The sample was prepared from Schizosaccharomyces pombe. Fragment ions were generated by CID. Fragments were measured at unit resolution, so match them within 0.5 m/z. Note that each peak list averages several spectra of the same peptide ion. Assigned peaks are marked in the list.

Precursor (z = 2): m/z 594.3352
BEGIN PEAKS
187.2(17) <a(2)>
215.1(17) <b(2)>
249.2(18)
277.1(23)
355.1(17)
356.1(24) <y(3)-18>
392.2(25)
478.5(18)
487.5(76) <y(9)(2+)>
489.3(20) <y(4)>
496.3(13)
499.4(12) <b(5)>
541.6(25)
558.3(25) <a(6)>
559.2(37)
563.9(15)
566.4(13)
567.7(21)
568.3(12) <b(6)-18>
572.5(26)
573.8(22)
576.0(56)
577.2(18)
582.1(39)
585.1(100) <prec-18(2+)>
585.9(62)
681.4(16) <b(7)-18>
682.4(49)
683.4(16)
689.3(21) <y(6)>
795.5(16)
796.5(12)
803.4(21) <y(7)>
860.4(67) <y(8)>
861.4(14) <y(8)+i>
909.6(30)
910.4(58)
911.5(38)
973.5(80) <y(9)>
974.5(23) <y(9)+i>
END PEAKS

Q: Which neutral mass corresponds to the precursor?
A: From (m/z − 1.00728) × 2 we get 1186.656 Da.

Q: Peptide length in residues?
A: A total of 11 residues.

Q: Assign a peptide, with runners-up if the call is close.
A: TLLGNSLDVQK - almost certain

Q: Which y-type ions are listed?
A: y4, y6, y7, y8 and y9.

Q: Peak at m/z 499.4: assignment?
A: That's b(5) at m/z 499.4, in other words the first 5 residues (TLLGN), charge 1+.

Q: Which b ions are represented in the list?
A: b2 and b5.